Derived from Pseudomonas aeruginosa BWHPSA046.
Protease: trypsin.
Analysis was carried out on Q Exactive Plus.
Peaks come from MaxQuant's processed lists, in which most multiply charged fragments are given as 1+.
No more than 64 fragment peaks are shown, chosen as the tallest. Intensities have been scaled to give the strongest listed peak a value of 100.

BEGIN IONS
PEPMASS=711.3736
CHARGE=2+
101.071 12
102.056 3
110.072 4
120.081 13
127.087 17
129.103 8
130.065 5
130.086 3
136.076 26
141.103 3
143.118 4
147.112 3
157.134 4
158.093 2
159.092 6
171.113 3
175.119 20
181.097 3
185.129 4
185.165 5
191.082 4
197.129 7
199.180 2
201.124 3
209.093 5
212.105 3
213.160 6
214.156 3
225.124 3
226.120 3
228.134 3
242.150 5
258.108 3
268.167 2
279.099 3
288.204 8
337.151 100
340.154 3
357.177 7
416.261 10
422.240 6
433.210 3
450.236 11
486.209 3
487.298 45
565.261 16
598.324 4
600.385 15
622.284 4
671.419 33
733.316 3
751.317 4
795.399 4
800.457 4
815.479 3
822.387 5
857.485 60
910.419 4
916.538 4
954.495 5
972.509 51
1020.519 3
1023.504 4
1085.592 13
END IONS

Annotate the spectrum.
101.071 Imm-Q
102.056 Imm-E
157.134 internal AI-CO
158.093 y1-NH3+
175.119 y1+
181.097 a2+
185.129 internal AI
191.082 b2-H2O+
209.093 b2+
214.156 internal QL-CO
226.120 internal PQ
242.150 internal QL
258.108 internal GEA
288.204 y2+
337.151 b3+
357.177 internal QLD
416.261 y3+
422.240 a4+
433.210 b4-NH3+
450.236 b4+
487.298 y4+
565.261 b5+
598.324 y11-H2O++
600.385 y5+
622.284 b6+
671.419 y6+
733.316 b7-H2O+
751.317 b7+
800.457 y7+
857.485 y8+
954.495 y9-H2O+
972.509 y9+
1085.592 y10+

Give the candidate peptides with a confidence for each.
[-17.0265]-QPQLDGEAIAQLR (very strong)

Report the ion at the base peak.
The ion at m/z 337.151 is b3+, corresponding to the first 3 residues (QPQ), charge 1+.

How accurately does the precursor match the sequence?
By calculation the m/z is 711.3728, which means an error of +1.1 ppm.